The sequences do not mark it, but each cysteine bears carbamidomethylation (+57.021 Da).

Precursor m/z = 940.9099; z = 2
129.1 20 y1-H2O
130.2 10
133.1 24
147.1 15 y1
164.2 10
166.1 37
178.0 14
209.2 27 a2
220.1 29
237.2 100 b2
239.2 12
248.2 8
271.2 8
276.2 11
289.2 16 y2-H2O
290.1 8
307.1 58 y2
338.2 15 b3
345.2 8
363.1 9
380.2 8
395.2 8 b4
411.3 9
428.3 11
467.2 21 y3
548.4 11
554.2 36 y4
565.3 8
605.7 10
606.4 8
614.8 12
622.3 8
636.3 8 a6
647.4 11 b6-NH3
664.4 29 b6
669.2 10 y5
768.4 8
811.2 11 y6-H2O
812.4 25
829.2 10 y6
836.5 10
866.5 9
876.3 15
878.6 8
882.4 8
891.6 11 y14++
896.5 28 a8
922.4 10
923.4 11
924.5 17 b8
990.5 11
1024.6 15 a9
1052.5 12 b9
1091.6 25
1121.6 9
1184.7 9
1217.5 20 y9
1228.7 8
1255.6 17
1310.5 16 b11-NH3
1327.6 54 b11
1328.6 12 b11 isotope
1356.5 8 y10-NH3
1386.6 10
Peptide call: VHTGLRPYQCDSCCK
Conf.: 99%
PTMs: only the fixed ones; Calculated mass: 1879.8128 Da; Precursor mass error: -4.0 ppm; Intensity explained: 56%; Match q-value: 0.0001; From protein: Zinc finger and BTB domain-containing protein 7A (ZBTB7A, O95365); Residues: 459-473; Organism: Homo sapiens; Order not shown by the fragments: L5-R6, P7-Y8

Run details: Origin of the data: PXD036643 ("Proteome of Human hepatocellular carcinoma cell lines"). The sample material stems from Homo sapiens. Experimental condition: run type: fraction series; strain: HCCLM3; material: cultured cells; health: hepatocellular carcinoma; medium: DMEM with 10% fetal bovine serum; extract: whole-cell lysate tryptic peptides, high-pH reversed-phase fractionated; fraction: 3. The protein sample was treated with trypsin for digestion. The measurements used Q Exactive HF as the mass spectrometer and HCD for fragmentation. Expect fragment mass errors of up to 0.5 m/z.